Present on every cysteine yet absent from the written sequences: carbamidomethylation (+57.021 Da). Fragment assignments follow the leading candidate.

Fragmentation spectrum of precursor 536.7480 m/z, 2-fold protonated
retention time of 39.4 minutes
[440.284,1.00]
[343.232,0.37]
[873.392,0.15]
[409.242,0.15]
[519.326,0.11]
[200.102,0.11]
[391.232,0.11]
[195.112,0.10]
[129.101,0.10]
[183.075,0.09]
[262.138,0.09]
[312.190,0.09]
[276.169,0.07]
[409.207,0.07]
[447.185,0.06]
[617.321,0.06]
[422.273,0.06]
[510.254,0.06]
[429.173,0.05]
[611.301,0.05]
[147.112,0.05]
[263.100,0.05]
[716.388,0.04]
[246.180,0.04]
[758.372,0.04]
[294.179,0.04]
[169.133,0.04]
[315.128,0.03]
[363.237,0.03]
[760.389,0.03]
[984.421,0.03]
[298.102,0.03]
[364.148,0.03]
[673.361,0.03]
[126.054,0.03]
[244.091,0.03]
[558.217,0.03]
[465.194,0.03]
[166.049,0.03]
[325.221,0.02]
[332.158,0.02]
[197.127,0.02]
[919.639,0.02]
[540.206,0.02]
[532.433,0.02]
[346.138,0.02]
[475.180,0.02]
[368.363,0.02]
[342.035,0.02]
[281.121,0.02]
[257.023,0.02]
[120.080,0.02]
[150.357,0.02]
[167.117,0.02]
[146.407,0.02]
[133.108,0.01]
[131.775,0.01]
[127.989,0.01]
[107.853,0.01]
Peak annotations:
mz,ion
262.138,y2
409.207,y3
510.254,y4
611.301,y5
758.372,y6
873.392,y7
200.102,b2
315.128,b3
984.421,y8-NH3
183.075,b2-NH3
298.102,b3-NH3
120.080,immonium F
Proposed peptide: AQDFTTFKD
Confidence: 99%
Formula: C48H69N11O17
Calculated monoisotopic mass: 1071.4873 Da
Mass error: -5.4 ppm
Intensity explained: 19%
Backbone bonds with an ion: 6 of 8
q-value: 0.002
Precursor neutral mass: 1071.481 Da
Specificity: one end was not made by the enzyme
Order not shown by the fragments: A1-Q2, K8-D9

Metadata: The enzyme used for digestion was trypsin. Data were collected with HCD fragmentation on Orbitrap Fusion Lumos.